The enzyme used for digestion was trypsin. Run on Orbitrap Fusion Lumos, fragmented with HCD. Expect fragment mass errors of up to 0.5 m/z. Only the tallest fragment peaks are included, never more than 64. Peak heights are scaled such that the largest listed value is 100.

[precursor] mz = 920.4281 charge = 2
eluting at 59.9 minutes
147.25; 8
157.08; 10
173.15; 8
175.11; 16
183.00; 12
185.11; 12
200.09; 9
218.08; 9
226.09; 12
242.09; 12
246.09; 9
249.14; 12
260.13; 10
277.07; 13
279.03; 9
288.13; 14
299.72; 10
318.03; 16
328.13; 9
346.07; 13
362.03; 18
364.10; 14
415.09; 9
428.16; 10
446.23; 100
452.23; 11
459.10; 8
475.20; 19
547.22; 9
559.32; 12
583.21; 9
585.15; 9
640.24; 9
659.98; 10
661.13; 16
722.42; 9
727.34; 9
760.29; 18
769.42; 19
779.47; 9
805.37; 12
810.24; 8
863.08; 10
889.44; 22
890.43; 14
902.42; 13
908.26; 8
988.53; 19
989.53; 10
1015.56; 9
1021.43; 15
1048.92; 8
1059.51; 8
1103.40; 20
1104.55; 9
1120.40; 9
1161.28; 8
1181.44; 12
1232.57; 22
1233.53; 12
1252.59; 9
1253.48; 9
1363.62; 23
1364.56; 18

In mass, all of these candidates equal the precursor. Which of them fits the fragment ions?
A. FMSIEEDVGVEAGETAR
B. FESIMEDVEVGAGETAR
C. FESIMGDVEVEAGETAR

B, which is FESIMEDVEVGAGETAR. Compare the matched b and y ions: 8 for A, 11 for B and 7 for C.

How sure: 99%
What each peak is: y1-H2O 157.08, y1 175.11, y2 246.09, a2 249.14, b2 277.07, b3-H2O 346.07, b3 364.10, b4-H2O or y4-NH3 459.10, y8 760.29, y9 889.44, y9 isotope 890.43, y10 988.53, y10 isotope 989.53, y11 1103.40, y11 isotope 1104.55, y12 1232.57, y12 isotope 1233.53, y13 1363.62